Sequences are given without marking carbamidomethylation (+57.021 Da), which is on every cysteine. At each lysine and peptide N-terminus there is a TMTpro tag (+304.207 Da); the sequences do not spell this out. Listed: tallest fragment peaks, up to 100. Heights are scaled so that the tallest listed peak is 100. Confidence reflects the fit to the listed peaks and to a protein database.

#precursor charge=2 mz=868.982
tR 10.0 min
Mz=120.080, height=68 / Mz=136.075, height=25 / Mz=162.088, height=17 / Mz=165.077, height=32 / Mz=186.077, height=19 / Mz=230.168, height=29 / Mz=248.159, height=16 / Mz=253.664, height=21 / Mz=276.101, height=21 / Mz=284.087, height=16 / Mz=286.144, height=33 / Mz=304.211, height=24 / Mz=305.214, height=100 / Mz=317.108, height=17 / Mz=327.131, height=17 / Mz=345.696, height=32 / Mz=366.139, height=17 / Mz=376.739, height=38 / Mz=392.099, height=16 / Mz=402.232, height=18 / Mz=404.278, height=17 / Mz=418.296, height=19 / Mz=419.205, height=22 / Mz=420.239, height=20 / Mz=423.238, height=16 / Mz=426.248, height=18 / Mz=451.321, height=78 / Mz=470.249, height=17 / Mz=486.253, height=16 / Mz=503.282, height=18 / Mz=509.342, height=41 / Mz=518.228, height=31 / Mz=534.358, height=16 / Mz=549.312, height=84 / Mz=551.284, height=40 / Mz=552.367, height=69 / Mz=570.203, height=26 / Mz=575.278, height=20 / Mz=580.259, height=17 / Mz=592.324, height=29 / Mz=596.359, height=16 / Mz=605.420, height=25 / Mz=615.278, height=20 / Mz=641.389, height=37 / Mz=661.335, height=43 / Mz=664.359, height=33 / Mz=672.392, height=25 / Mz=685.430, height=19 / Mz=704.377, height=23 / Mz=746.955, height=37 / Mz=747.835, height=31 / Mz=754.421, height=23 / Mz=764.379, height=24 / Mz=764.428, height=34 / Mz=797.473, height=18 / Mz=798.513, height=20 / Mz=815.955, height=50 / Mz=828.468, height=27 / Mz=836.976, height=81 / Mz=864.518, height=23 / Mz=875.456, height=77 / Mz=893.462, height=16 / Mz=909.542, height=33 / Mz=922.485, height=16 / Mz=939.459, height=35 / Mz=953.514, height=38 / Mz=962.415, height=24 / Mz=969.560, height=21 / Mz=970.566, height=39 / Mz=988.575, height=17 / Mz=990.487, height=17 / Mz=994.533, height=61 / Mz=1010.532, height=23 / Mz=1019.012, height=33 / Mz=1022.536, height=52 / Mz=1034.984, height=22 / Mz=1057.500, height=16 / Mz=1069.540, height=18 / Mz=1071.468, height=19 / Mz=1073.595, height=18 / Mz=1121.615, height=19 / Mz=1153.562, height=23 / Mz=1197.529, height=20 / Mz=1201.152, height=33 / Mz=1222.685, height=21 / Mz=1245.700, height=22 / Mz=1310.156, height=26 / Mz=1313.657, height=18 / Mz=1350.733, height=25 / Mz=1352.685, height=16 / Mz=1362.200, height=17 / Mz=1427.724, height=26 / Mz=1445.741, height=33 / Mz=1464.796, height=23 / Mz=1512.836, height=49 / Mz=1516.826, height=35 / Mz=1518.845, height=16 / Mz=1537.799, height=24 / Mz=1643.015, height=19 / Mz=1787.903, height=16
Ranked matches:
1) DMLM(ox)QFVTK - 0.90
Modifications: oxidation on M4
Share of listed intensity explained: 26%
Cleavages seen: 6 of 8
Marked peaks: 120.08 = Imm-F | 305.21 = tag ion | 420.24 = b_1 | 451.32 = y_1 | 534.36 = y_2-H2O | 551.28 = b_2 | 552.37 = y_2 | 664.36 = b_3 | 798.51 = y_4 | 836.98 = prec-CH4SO²⁺ | 875.46 = b_5-CH4SO | 909.54 = y_5-NH3 | 939.46 = b_5 | 1022.54 = b_6-CH4SO | 1073.60 = y_6

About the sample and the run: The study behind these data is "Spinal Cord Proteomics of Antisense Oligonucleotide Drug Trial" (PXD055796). Biological source: Homo sapiens. Sample conditions: run type: fraction series; material: spinal cord tissue; extract: high-pH reversed-phase peptide fraction; fraction: 28. Digestion was done with trypsin. Peptides were fragmented with HCD and the spectra were recorded on Orbitrap Astral.